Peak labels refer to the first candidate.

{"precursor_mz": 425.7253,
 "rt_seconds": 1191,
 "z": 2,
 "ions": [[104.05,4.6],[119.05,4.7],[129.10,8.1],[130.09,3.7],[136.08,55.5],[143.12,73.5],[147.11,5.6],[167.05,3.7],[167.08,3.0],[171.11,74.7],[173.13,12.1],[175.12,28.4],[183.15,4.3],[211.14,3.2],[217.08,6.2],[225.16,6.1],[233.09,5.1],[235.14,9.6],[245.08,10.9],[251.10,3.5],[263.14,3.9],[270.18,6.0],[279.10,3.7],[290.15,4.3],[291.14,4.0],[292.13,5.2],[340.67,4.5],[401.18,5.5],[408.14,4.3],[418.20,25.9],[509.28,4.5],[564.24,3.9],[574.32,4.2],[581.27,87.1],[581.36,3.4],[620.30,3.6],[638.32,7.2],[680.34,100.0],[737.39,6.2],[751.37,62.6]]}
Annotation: 680.34 (y5); 581.27 (y4); 171.11 (b2); 143.12 (a2); 751.37 (y6); 136.08 (Imm-Y); 175.12 (y1); 418.20 (y3); 235.14 (VY-CO internal); 270.18 (b3); 401.18 (y3-NH3); 292.13 (YQ internal); 340.67 (y5²⁺); 290.15 (y2); 291.14 (y4²⁺); 263.14 (VY internal); 564.24 (y4-NH3)
Sequence: VAVYQDR
Match probability: 99%
PTMs: none; Share of listed intensity explained: 82%; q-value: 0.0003; From protein: Single-stranded DNA-binding protein (AXG93_1390s1230, A0A176W7U1); Location: 169-175; Neutral mass: 849.436 Da

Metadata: The biological material was derived from Marchantia polymorpha. Conditions of this sample: run type: fraction series; material: thallus with rhizoids; pooled conditions: Tak-1, Tak-2, Mpfer-1, Mpmri-1; extract: strong cation exchange fractionation; fraction: SCX fraction 5. The digesting enzyme was trypsin. Run on Q Exactive Plus, fragmented with HCD.